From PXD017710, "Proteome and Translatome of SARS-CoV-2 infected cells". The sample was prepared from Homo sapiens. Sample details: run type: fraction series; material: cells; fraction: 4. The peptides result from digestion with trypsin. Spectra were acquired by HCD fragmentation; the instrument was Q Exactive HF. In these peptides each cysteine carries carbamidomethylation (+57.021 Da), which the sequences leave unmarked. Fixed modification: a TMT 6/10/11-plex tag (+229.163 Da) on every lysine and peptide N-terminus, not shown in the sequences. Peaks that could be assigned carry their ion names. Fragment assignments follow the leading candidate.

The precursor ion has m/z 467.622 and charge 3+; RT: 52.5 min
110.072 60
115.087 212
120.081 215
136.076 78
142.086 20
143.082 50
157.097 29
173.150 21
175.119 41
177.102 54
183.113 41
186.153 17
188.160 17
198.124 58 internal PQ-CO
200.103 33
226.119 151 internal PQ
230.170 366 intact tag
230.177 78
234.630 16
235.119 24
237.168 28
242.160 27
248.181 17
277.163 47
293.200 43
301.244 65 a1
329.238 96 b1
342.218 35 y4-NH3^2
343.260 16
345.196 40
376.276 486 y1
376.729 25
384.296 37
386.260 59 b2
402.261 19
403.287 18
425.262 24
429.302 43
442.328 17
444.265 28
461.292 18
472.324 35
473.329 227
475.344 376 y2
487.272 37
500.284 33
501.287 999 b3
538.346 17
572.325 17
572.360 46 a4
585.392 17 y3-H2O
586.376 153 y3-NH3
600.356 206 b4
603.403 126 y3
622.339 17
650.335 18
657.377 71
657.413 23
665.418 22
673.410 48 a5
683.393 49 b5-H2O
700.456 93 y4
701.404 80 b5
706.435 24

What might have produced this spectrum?
VGDVTPQVK
Confidence in the match: very strong

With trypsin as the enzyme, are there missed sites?
Count: 0.